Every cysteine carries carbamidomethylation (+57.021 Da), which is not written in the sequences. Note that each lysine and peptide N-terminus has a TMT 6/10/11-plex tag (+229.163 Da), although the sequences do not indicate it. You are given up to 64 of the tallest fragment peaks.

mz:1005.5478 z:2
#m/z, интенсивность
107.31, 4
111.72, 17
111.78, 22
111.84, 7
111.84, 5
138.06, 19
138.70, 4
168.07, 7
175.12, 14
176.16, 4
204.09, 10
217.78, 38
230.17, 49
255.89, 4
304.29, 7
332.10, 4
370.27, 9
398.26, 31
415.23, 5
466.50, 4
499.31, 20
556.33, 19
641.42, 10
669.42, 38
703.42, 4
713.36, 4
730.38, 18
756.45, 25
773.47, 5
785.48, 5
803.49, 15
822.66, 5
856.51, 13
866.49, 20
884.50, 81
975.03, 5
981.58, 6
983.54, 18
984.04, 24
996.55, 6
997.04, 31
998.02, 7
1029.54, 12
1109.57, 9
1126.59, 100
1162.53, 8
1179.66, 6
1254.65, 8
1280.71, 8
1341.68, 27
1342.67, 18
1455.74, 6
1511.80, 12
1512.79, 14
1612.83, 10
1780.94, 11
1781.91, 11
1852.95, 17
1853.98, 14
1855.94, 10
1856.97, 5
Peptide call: PATGISQPPTTPTGQATR - 99%
Calculated monoisotopic mass: 2009.0745 Da; Precursor error: +3.3 ppm; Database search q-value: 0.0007; Residues whose order the peaks leave open: P1-A2, P9-T10, P12-T17
Fragment annotation:
- 175.12: y1+
- 230.17: cleaved tag
- 370.27: a2+
- 398.26: b2+
- 499.31: b3+
- 556.33: b4+
- 641.42: a5+
- 669.42: b5+
- 713.36: y7-NH3+
- 730.38: y7+
- 756.45: b6+
- 856.51: a7+
- 866.49: b7-H2O+
- 884.50: b7+
- 996.55: precursor-H2O++
- 997.04: precursor-NH3++
- 1029.54: y10+
- 1109.57: y11-NH3+
- 1126.59: y11+
- 1179.66: b10+
- 1254.65: y12+
- 1280.71: b11+
- 1341.68: y13+
- 1511.80: y15+
- 1512.79: y15+ M+1
- 1612.83: y16+

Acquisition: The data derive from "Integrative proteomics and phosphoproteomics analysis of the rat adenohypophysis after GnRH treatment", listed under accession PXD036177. Organism of origin: Rattus norvegicus. Sample details: material: adenohypophysis; multiplexed conditions: negative control and GnRH (gonadorelin) treated. Proteins were digested with trypsin. Setup: Q Exactive HF, HCD.